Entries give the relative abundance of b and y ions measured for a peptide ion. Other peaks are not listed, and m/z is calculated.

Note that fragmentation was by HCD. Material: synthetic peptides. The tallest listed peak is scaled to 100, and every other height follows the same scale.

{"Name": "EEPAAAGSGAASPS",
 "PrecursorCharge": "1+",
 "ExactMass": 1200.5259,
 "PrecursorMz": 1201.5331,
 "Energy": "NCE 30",
 "msms": {"259.092": [13, "b2"], "356.145": [9, "b3"], "427.182": [10, "b4"], "432.209": [59, "y5"], "498.219": [28, "b5"], "704.321": [32, "y9"], "770.332": [66, "b9"], "775.358": [21, "y10"], "943.448": [100, "y12"]}}

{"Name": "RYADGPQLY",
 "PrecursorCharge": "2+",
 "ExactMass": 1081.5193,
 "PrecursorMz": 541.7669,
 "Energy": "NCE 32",
 "msms": {"182.081": [22, "y1"], "282.132": [1, "b5(2+)"], "295.165": [17, "y2"], "320.172": [1, "b2"], "330.659": [6, "b6(2+)"], "391.209": [4, "b3"], "394.688": [4, "b7(2+)"], "451.230": [3, "b8(2+)"], "506.236": [25, "b4"], "563.257": [56, "b5"], "660.310": [4, "b6"], "788.369": [100, "b7"], "901.453": [17, "b8"]}}

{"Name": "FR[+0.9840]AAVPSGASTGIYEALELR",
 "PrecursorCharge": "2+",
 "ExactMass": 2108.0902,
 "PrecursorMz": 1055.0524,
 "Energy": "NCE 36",
 "msms": {"175.119": [9, "y1"], "288.203": [12, "y2"], "305.161": [28, "b2"], "376.198": [30, "b3"], "417.246": [1, "y3"], "447.235": [18, "b4"], "601.367": [12, "y5"], "730.388": [4, "b7"], "782.404": [3, "y15(2+)"], "893.473": [6, "y7"], "1006.557": [1, "y8"], "1046.526": [7, "b11"], "1063.578": [6, "y9"], "1164.626": [5, "y10"], "1251.658": [8, "y11"], "1322.695": [2, "y12"], "1379.695": [6, "b14"], "1466.749": [5, "y14"], "1563.801": [100, "y15"], "1662.870": [5, "y16"], "1733.907": [3, "y17"], "1804.944": [3, "y18"]}}

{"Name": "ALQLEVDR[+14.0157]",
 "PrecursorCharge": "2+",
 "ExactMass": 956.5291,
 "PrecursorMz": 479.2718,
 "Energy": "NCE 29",
 "msms": {"185.128": [35, "b2"], "189.135": [32, "y1"], "266.640": [1, "y4(2+)"], "304.162": [20, "y2"], "313.187": [28, "b3"], "387.211": [6, "y6(2+)"], "403.230": [32, "y3"], "443.753": [3, "y7(2+)"], "532.273": [60, "y4"], "645.357": [100, "y5"], "773.415": [57, "y6"]}}

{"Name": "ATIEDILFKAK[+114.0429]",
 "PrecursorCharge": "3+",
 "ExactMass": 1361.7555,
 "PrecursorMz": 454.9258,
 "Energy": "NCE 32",
 "msms": {"173.092": [45, "b2"], "261.156": [21, "y1"], "286.176": [2, "b3"], "332.193": [38, "y2"], "360.724": [4, "y5(2+)"], "415.219": [3, "b4"], "460.288": [59, "y3"], "530.246": [12, "b5"], "607.356": [100, "y4"], "643.330": [3, "b6"], "720.440": [64, "y5"], "833.524": [13, "y6"], "948.551": [23, "y7"], "1077.594": [13, "y8"]}}

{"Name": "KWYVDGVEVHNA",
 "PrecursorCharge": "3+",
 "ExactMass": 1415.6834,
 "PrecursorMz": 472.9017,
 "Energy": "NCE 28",
 "msms": {"204.098": [3, "y2"], "285.138": [3, "y5(2+)"], "315.182": [5, "b2"], "334.672": [5, "y6(2+)"], "341.157": [35, "y3"], "346.674": [6, "b5(2+)"], "363.182": [2, "y7(2+)"], "375.184": [2, "b6(2+)"], "440.225": [31, "y4"], "478.245": [26, "b3"], "489.240": [5, "b8(2+)"], "569.268": [100, "y5"], "577.313": [26, "b4"], "668.336": [5, "y6"], "692.340": [10, "b5"], "725.358": [8, "y7"], "749.362": [65, "b6"], "840.385": [4, "y8"], "848.430": [9, "b7"]}}

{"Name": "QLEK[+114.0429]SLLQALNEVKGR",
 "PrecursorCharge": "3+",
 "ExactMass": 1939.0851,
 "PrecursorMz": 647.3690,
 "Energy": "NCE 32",
 "msms": {"175.119": [9, "y1"], "230.156": [2, "y4(2+)"], "232.140": [18, "y2"], "242.150": [23, "b2"], "294.677": [2, "y5(2+)"], "351.698": [15, "y6(2+)"], "360.235": [22, "y3"], "371.193": [7, "b3"], "408.240": [16, "y7(2+)"], "443.759": [16, "y8(2+)"], "459.304": [29, "y4"], "463.769": [2, "b7(2+)"], "507.788": [13, "y9(2+)"], "564.330": [24, "y10(2+)"], "588.346": [31, "y5"], "620.872": [11, "y11(2+)"], "664.388": [46, "y12(2+)"], "700.362": [3, "b5"], "702.389": [100, "y6"], "785.457": [15, "y13(2+)"], "813.446": [5, "b6"], "815.473": [56, "y7"], "849.979": [11, "y14(2+)"], "886.510": [67, "y8"], "906.521": [5, "y15(2+)"], "926.531": [3, "b7"], "1014.569": [31, "y9"], "1127.653": [10, "y10"], "1240.737": [3, "y11"], "1327.769": [5, "y12"]}}